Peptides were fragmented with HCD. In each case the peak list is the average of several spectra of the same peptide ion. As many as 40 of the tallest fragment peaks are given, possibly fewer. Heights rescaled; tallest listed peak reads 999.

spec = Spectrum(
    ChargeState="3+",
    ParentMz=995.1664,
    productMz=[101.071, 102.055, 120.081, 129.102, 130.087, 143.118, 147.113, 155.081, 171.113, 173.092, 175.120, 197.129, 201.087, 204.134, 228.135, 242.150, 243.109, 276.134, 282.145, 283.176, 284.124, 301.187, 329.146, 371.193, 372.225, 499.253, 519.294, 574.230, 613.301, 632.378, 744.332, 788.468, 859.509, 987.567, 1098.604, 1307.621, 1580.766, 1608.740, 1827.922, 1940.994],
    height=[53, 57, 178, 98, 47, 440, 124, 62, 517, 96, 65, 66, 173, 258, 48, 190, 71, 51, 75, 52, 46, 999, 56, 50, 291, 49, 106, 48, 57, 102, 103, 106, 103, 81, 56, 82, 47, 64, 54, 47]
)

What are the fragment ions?
- y1 +K, 147.113
- y2 +G, 204.134
- y3 +P, 301.187
- y4 +A, 372.225
- y5 +F, 519.294
- y6 +L, 632.378
- y8 +GV, 788.468
- y9 +A, 859.509
- y10 +Q, 987.567
- y17, 1827.922
- y18 +I, 1940.994
- b2 +AV, 171.113
- b3 +A, 242.150
- b4 +E, 371.193
- b6 +GA, 499.253
- b7 +N, 613.301
- b8 +M, 744.332
- b16, 1608.740
- y1-H2O, 129.102
- y1-NH3, 130.087
- y3-H2O, 283.176
- y11-NH3, 1098.604
- a2, 143.118
- internal PG, 155.081
- internal AT, 173.092
- internal AE, 201.087
- internal AGV, 228.135
- internal GAN, 243.109
- internal FQ, 276.134
- internal AEGA, 329.146
- immonium Q, 101.071
- immonium E, 102.055
- immonium F, 120.081

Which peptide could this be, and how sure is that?
AVAEGANMPTTIEATELFQQAGVLFAPGK with a sodium ion in place of a proton (+21.982 Da); the site is not settled
Confidence: secure, 99%

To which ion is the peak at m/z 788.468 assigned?
Ion y8 is the peak at m/z 788.468: the last 8 residues (GVLFAPGK), charge 1+.

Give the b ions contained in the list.
b2, b3, b4, b6, b7, b8 and b16.

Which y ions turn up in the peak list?
y1, y2, y3, y4, y5, y6, y8, y9, y10, y17 and y18.

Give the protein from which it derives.
NADP-specific glutamate dehydrogenase (gdhA, P00370), residues 342 to 370.